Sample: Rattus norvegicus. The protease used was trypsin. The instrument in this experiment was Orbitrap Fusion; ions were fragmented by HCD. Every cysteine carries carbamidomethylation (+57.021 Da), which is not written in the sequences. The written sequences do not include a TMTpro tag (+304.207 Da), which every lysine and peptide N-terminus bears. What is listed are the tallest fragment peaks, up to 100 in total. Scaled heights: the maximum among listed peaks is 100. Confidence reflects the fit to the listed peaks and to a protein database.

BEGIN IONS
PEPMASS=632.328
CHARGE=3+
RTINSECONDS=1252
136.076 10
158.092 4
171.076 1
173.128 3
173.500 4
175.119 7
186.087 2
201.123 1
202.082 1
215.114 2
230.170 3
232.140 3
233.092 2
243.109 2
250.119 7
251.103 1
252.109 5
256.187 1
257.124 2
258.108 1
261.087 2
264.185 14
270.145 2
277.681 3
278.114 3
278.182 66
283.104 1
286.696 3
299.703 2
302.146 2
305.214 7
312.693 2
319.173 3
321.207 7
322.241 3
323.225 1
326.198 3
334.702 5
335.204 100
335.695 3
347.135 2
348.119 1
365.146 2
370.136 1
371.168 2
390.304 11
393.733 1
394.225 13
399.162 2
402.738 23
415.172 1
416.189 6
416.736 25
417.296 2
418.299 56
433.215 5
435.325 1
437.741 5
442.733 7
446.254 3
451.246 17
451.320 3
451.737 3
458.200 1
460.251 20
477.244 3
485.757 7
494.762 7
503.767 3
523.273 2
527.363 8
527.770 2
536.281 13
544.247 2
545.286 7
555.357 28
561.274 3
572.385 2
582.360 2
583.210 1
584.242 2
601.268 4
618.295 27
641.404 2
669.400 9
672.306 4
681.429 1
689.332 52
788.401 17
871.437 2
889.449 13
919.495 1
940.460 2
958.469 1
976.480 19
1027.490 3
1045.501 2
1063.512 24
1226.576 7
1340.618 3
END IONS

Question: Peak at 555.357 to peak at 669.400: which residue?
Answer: The distance between the peaks is 114.043, which fits the residue mass of asparagine (N), 114.043.

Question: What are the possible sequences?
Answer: LHNYSSTVAGQNSGR
Match confidence: 99%

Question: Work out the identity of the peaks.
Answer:
* 136.076 = imm. Y
* 158.092 = y1-NH3
* 173.128 = internal TV-CO
* 175.119 = y1
* 186.087 = internal GQ
* 201.123 = internal TV
* 202.082 = internal NS
* 215.114 = y2-NH3
* 232.140 = y2
* 233.092 = internal YS-H2O
* 243.109 = internal QN
* 250.119 = internal NY-CO
* 251.103 = internal YS
* 252.109 = internal HN
* 257.124 = internal AGQ
* 278.114 = internal NY
* 278.182 = b2(2+)
* 302.146 = y3-NH3
* 305.214 = cleaved tag
* 319.173 = y3
* 326.198 = b3-H2O(2+)
* 335.204 = b3(2+)
* 347.135 = internal NYS-H2O
* 365.146 = internal NYS
* 371.168 = internal AGQN
* 390.304 = a1
* 415.172 = internal HNY
* 416.189 = y4-NH3
* 416.736 = b4(2+)
* 418.299 = b1
* 433.215 = y4
* 451.246 = b5-H2O(2+)
* 451.737 = b5-NH3(2+)
* 460.251 = b5(2+)
* 494.762 = b6-H2O(2+)
* 503.767 = b6(2+)
* 527.363 = a2
* 544.247 = y5-NH3
* 545.286 = b7-H2O(2+)
* 555.357 = b2
* 561.274 = y5
* 601.268 = y6-NH3
* 618.295 = y6
* 641.404 = a3
* 669.400 = b3
* 672.306 = y7-NH3
* 689.332 = y7
* 788.401 = y8
* 871.437 = y9-H2O
* 889.449 = y9
* 919.495 = b5
* 958.469 = y10-H2O
* 976.480 = y10
* 1045.501 = y11-H2O
* 1063.512 = y11
* 1226.576 = y12
* 1340.618 = y13

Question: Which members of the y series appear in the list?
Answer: y1, y2, y3, y4, y5, y6, y7, y8, y9, y10, y11, y12 and y13.

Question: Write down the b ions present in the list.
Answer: b1, b2, b3, b4, b5 and b6.